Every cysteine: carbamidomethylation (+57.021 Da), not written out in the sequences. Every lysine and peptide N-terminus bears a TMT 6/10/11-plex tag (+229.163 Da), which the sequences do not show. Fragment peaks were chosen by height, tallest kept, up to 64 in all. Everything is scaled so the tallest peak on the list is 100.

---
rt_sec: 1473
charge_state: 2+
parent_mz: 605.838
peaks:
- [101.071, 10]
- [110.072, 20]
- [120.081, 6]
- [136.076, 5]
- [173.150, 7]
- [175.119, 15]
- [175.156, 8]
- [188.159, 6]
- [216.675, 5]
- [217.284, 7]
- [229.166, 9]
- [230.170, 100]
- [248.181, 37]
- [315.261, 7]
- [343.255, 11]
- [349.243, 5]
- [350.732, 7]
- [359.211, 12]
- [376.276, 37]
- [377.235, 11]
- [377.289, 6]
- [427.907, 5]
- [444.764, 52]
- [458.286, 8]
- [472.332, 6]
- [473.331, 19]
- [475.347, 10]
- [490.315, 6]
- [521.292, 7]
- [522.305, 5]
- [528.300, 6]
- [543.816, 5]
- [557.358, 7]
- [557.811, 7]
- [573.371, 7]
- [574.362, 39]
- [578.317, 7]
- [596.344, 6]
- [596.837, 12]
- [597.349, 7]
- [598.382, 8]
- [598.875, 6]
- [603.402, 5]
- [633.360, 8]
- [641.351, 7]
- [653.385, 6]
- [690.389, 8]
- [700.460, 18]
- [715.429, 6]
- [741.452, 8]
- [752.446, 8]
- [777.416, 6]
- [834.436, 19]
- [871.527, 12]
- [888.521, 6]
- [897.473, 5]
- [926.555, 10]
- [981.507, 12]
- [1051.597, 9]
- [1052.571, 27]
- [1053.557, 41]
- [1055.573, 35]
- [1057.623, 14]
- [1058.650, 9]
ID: FGSGPCK
Conf.: 0.90
Modifications: only the fixed ones
Molecular formula: C48[13C]8H89N11[15N]2O14S
Calculated mass: 1209.6582 Da
Bonds covered: 5 of 6
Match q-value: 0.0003
Order taken from the database: P5-C6
Peak annotations: 376.276 -> y1, 633.360 -> y3, 690.389 -> y4, 777.416 -> y5, 834.436 -> y6, 377.235 -> b1, 521.292 -> b3, 578.317 -> b4, 349.243 -> a1, 596.837 -> p-H2O 2+, 120.081 -> F immonium, 230.170 -> whole tag

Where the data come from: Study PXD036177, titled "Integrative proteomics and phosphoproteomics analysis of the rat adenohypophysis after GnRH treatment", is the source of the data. This sample is of Rattus norvegicus origin. Sample details: material: adenohypophysis; multiplexed conditions: negative control and GnRH (gonadorelin) treated. Protein digestion was performed with trypsin. Precursors were fragmented using HCD; instrument: Q Exactive HF.